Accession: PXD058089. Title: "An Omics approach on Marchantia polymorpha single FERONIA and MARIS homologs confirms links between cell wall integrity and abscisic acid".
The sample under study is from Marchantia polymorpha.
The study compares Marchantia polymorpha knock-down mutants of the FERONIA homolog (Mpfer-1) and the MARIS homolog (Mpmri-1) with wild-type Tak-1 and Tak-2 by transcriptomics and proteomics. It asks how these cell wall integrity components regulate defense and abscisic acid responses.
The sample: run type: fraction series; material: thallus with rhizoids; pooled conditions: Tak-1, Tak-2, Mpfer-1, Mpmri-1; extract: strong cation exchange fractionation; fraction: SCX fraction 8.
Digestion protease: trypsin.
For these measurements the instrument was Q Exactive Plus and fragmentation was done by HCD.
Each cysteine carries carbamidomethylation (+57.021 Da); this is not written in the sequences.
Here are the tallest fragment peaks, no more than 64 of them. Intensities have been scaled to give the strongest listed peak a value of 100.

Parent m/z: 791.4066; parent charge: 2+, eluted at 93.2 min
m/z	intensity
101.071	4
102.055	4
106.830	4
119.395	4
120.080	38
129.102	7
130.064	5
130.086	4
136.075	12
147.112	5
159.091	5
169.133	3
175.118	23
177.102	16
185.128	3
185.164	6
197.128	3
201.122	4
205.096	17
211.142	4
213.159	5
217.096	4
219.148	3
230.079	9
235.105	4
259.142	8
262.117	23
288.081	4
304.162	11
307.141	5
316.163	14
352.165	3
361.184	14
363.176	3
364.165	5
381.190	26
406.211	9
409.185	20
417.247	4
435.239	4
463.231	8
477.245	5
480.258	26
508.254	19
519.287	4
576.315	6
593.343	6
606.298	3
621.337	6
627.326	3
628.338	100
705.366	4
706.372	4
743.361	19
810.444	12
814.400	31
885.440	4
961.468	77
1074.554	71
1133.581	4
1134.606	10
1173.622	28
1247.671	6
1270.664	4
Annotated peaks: y1 +R 175.118 | y3 +AD 361.184 | y6 +PAV 628.338 | y7 +D 743.361 | y8 +A 814.400 | y9 +F 961.468 | y10 +I 1074.554 | y11 +V 1173.622 | b2 +GF 205.096 | b3 +G 262.117 | b4 +F 409.185 | b5 +V 508.254 | b6 +I 621.337 | y7-H2O²⁺ 363.176 | a2 177.102 | a4 381.190 | a5 480.258 | a6 593.343 | internal-VI-CO 185.164 | internal-VI 213.159 | internal-GFV 304.162 | internal-FGF 352.165 | internal-GFVI 417.247 | imm F 120.080
Proposed peptide: GFGFVIFADPAVADR [0.99]
PTMs: none | Molecular formula: C75H108N18O20 | Intensity explained: 73% | Bonds covered: 10 of 14 | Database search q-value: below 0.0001 | Protein: RRM domain-containing protein (AXG93_3617s1200, A0A176WDB5) | Protein's organism: Marchantia polymorpha | Observed mass: 1580.799 Da